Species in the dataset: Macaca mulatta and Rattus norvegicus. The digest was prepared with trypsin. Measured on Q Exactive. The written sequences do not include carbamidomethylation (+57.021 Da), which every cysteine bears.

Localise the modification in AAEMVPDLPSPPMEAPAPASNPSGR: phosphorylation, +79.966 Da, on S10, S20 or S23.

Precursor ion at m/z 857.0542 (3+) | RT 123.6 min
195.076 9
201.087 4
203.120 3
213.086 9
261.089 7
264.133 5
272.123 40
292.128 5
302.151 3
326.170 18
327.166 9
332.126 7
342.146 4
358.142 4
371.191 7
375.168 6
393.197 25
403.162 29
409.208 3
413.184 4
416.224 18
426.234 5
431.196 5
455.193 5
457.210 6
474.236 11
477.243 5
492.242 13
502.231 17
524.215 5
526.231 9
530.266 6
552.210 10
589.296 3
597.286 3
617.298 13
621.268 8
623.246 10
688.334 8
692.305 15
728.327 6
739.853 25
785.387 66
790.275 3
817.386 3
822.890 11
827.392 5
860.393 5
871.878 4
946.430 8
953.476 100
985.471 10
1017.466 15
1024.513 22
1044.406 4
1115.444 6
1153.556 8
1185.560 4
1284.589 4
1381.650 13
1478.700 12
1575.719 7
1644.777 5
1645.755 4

Modification at S10 explains y15++ at 739.853, y8 at 785.387 and y10 at 953.476; modification at S20 does not. Evidence: y15++ at 739.853, y8 at 785.387 and y10 at 953.476. Fits S10. Does not fit S23. It sits on S10: AAEMVPDLPS(ph)PPMEAPAPASNPSGR.

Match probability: 0.99
Ions assigned: y4 416.224, y5 530.266, y6 617.298, y7 688.334, y8 785.387, y8++ 393.197, y10 953.476, y10++ 477.243, y11 1024.513, y12 1153.556, y13 1284.589, y14 1381.650, y15 1478.700, y15++ 739.853, y17++ 871.878, b3 272.123, b4 403.162, b5 502.231, b8 827.392, y17-H3PO4 1644.777, y17-H3PO4++ 822.890, y20-H3PO4++ 985.471, a4 375.168, a5 474.236, internal-AE 201.087, internal-PD 213.086, internal-EM 261.089, internal-PDL 326.170, internal-APAS 327.166, internal-AEM 332.126, internal-PME 358.142, internal-AEMV 431.196, internal-PPME 455.193, internal-EMVP 457.210, internal-PPMEA 526.231